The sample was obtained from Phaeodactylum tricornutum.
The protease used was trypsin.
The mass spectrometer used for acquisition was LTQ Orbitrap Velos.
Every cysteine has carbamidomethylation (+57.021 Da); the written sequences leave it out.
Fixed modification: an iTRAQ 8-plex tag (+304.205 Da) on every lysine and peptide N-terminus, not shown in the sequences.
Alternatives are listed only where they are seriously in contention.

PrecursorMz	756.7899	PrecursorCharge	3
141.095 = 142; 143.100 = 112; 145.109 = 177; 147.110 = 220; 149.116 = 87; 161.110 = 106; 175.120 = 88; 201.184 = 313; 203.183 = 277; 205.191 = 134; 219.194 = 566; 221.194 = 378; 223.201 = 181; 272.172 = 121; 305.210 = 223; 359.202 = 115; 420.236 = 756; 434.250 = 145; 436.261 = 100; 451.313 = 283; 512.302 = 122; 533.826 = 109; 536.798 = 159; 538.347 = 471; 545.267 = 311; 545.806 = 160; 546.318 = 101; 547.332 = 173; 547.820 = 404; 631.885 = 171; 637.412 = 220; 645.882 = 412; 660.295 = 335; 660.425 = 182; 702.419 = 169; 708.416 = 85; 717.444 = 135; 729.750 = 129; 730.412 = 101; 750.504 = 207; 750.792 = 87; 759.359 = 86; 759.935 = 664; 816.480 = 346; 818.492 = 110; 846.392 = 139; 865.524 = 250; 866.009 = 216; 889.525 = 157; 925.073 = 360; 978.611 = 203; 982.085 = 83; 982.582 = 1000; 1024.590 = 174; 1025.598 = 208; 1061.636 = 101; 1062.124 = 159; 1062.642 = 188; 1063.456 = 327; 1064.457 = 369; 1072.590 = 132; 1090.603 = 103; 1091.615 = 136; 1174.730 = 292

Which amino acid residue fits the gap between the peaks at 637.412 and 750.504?
The gap equals 113.092 and corresponds to leucine or isoleucine (L/I), which has a residue mass of 113.084.

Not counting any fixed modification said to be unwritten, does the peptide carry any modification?
Yes; deamidation on N1.

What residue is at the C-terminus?
Residue: lysine (K).

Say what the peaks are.
y1 +K	451.313
y2 +S	538.347
y3 +V	637.412
y4 +L	750.504
y5 +D	865.524
y6 +I	978.611
y8 +PV	1174.730
y13^2+	925.073
b1 +N[Deamidated]	420.236
b5^2+	512.302
b6^2+ +A	547.820
b8^2+ +PV	645.882
b9^2+ +I	702.419
b10^2+ +D	759.935
b11^2+ +L	816.480
b12^2+ +V	866.009
parent-18^3+	750.792
intact tag	305.210

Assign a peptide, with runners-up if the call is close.
#1 N[Deamidated]GGGKAPVIDLVSK [high, 99%]

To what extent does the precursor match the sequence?
The calculated m/z is 756.7945, so the error is -6.1 ppm.

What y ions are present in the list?
y1, y2, y3, y4, y5, y6, y8 and y13.

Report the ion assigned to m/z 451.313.
Ion: y1. m/z: 451.313. Corresponds to the last residue (K), charge 1+.